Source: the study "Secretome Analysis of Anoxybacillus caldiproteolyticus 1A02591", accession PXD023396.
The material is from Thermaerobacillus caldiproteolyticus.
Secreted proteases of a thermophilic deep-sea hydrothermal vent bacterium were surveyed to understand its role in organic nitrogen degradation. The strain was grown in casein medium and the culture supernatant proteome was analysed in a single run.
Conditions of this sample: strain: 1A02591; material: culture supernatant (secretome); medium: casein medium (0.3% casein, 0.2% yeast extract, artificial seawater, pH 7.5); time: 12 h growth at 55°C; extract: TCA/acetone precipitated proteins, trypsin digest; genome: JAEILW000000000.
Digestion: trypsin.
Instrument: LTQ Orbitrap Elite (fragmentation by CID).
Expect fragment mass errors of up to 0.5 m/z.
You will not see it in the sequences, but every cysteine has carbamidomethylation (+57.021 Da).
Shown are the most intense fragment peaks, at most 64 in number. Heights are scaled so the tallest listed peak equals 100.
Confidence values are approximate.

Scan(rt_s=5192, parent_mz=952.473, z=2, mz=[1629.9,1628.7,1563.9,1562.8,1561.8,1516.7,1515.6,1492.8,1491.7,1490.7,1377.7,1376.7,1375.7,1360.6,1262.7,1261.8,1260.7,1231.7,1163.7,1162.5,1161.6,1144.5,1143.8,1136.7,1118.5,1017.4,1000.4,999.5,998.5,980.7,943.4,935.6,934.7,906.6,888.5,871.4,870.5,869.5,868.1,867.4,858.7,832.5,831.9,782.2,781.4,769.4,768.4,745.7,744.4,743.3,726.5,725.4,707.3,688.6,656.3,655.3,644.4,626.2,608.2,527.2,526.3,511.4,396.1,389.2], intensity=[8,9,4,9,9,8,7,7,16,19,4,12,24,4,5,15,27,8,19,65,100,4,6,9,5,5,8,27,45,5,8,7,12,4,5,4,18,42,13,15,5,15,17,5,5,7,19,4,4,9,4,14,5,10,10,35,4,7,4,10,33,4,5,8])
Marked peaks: 389.2 y3+; 526.3 y4+; 655.3 y5+; 768.4 y6+; 869.5 y7+; 998.5 y8+; 1161.6 y9+; 1260.7 y10+; 1375.7 y11+; 688.6 y11++; 1490.7 y12+; 1561.8 y13+; 781.4 y13++; 831.9 y14++; 867.4 y15++; 644.4 b7+; 743.3 b8+; 1515.6 b14+; 1628.7 b15+; 1144.5 y9-NH3+; 396.1 b5-H2O+; 511.4 b6-H2O+; 626.2 b7-H2O+; 725.4 b8-H2O+; 888.5 b9-H2O+; 1017.4 b10-H2O+; 1118.5 b11-H2O+; 1231.7 b12-H2O+; 1360.6 b13-H2O+; 943.4 prec-H2O++; 527.2 y4+ isotope; 656.3 y5+ isotope; 726.5 b8-H2O+ isotope; 744.4 b8+ isotope; 769.4 y6+ isotope; 870.5 y7+ isotope; 999.5 y8+ isotope; 1162.5 y9+ isotope; 1261.8 y10+ isotope; 1376.7 y11+ isotope; 1491.7 y12+ isotope; 1516.7 b14+ isotope; 1562.8 y13+ isotope
Suggested sequence: GLATADDVYETIEHITR (99%)
Mods: none; Explained intensity: 82%; Bond coverage: 14 of 16; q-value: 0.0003; From protein: 3-hydroxybutyryl-CoA dehydrogenase (HNR31_001211, A0A7V9Z5M9); Observed mass: 1902.931 Da; Order not shown by the fragments: G1-L2, T16-R17